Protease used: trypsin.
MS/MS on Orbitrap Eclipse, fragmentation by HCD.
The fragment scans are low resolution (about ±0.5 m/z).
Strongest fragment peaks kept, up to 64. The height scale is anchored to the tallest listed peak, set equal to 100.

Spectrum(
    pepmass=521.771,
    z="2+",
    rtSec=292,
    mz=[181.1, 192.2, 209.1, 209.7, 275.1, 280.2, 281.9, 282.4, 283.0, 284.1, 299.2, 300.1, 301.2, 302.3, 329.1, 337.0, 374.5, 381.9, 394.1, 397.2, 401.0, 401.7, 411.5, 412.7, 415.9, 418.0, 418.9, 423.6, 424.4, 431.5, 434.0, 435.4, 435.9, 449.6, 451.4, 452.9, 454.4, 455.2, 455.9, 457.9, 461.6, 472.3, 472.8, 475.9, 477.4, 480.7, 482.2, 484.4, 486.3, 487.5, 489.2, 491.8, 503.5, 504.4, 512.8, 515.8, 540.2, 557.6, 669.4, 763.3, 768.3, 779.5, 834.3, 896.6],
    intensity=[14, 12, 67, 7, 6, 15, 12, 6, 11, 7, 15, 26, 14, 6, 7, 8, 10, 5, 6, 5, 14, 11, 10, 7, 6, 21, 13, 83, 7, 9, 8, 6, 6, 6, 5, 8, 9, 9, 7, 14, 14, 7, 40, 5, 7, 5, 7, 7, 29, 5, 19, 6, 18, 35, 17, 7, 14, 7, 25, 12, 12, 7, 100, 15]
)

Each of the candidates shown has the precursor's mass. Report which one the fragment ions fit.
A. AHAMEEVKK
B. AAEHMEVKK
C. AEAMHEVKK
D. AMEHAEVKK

Answer A: AHAMEEVKK. Counting the matched b and y ions gives 15 for A, 8 for B, 8 for C and 8 for D.

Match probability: 99%
Annotated peaks:
834.3,y7
209.1,b2
486.3,y8 2+ or y4-NH3
669.4,b6
418.0,y7 2+
503.5,y4
512.8,parent-H2O 2+
896.6,b8
280.2,b3
540.2,b5
181.1,a2
768.3,b7
763.3,y6
374.5,y3
275.1,y2